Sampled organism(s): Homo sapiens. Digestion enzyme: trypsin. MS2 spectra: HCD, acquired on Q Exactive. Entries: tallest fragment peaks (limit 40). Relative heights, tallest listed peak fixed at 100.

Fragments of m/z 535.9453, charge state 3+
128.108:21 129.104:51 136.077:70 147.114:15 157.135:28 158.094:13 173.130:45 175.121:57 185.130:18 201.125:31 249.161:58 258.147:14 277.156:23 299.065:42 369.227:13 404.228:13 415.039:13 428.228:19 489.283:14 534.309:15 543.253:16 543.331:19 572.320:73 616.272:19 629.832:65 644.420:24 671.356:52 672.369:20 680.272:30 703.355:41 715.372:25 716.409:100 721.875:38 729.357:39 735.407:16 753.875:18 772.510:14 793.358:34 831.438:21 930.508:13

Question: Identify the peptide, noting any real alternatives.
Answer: VTM(+15.99)DGRVN(+0.98)GGLNLSR 0.99

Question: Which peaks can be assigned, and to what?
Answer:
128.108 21 unassigned
129.104 51 unassigned
136.077 70 unassigned
147.114 15 unassigned
157.135 28 unassigned
158.094 13 y1-NH3
173.130 45 a2
175.121 57 y1
185.130 18 unassigned
201.125 31 b2
249.161 58 unassigned
258.147 14 unassigned
277.156 23 unassigned
299.065 42 unassigned
369.227 13 unassigned
404.228 13 unassigned
415.039 13 unassigned
428.228 19 int(DGRV)
489.283 14 y4
534.309 15 unassigned
543.253 16 unassigned
543.331 19 unassigned
572.320 73 y11(2+)
616.272 19 unassigned
629.832 65 y12(2+)
644.420 24 unassigned
671.356 52 y13-CH4SO(2+)
672.369 20 unassigned
680.272 30 unassigned
703.355 41 y13(2+)
715.372 25 unassigned
716.409 100 y7
721.875 38 y14-CH4SO(2+)
729.357 39 unassigned
735.407 16 unassigned
753.875 18 y14(2+)
772.510 14 unassigned
793.358 34 unassigned
831.438 21 y8
930.508 13 y9